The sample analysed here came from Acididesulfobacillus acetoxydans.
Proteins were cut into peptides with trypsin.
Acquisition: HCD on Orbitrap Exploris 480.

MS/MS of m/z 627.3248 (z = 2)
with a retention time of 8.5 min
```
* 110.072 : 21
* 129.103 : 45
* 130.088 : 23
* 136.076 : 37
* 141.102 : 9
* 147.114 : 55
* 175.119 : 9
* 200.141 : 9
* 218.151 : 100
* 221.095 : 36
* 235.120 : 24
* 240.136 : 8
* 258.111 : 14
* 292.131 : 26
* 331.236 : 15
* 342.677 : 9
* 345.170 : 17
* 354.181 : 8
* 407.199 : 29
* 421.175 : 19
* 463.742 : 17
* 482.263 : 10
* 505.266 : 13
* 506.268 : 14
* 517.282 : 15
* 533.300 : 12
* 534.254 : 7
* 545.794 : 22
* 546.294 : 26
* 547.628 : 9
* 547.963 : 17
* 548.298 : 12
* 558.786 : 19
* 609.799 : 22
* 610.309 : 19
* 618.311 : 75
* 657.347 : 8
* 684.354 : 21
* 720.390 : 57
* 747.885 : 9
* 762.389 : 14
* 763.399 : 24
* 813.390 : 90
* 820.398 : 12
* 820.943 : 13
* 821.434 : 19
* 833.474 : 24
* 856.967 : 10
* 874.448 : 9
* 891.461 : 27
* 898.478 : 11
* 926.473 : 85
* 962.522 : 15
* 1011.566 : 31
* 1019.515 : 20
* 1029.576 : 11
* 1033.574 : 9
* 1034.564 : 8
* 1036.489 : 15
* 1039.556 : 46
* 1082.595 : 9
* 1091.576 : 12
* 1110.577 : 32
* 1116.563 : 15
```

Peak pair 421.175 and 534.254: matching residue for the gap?
Gap of 113.079 observed, consistent with residue mass 113.084 for leucine or isoleucine (L/I).

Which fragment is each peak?
y1+ +K = 147.114; y2+ +A = 218.151; y5+ +ATD = 505.266; y7+ +SK = 720.390; y8+ +I = 833.474; y9+ +E = 962.522; y10++ +A = 517.282; y11++ +G = 545.794; b2+ +YG = 221.095; b3+ +A = 292.131; b4+ +E = 421.175; b5+ +I = 534.254; b10+ = 1036.489; y1-H2O+ = 129.103; y1-NH3+ = 130.088; y2-H2O+ = 200.141; a5+ = 506.268; internal-GAE = 258.111; imm. Y = 136.076; y11++ isotope = 546.294

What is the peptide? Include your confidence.
YGAEISKATDAK (very strong)

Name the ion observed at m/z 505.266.
m/z 505.266 is y5+: the last 5 residues (ATDAK), charge 1+.

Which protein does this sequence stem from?
Penicillin binding protein transpeptidase domain (DEACI_0057, A0A8S0Y1E3), residues 486 to 497.